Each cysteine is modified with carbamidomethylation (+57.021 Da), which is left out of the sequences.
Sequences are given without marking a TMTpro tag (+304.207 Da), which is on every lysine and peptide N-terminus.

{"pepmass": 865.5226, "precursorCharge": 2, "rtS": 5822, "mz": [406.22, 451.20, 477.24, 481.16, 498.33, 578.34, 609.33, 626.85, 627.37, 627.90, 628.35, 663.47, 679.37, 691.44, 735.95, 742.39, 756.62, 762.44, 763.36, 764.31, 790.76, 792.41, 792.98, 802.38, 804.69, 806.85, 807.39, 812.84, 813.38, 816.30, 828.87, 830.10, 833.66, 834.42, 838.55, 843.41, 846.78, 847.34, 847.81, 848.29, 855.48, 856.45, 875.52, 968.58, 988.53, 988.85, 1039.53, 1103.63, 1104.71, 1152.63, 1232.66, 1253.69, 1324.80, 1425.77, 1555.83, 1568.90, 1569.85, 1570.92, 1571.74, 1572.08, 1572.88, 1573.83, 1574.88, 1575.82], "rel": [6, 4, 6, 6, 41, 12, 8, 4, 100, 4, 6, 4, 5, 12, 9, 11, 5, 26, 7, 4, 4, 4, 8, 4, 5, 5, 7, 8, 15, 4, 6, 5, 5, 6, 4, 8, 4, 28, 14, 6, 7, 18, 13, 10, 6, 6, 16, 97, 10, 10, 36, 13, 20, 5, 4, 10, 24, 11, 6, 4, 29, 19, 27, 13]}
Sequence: TATLALLDEPLLR (very high, 99%)
Modifications: only the fixed ones; Calculated monoisotopic mass: 1729.0310 Da; Precursor mass error: -0.2 ppm; Matched intensity: 59%; Cleavages seen: 10 of 12; Source protein: DUF2236 protein (KY5_0544c, A0A291Q1U3); Organism: Streptomyces formicae; Measured neutral mass: 1729.031 Da; Residues whose order the peaks leave open: P10-L12
Peak annotations: 498.33: y4 | 627.37: y5 | 742.39: y6 | 855.48: y7 | 968.58: y8 | 1039.53: y9 | 1152.63: y10 | 1253.69: y11 | 1324.80: y12 | 406.22: b1 | 477.24: b2 | 578.34: b3 | 691.44: b4 | 762.44: b5 | 875.52: b6 | 988.53: b7 | 1103.63: b8 | 1232.66: b9 | 1555.83: b12 | 609.33: y5-H2O | 1425.77: b11-NH3 | 663.47: a4 | 856.45: precursor-H2O^2 | 763.36: b5 13C | 1104.71: b8 13C

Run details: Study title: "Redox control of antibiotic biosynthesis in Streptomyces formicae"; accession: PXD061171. Sample source (organism): Streptomyces formicae. Digested with trypsin. Which instrument and fragmentation? Orbitrap Eclipse and CID. Low-resolution MS/MS; allow 0.5 m/z on fragment masses.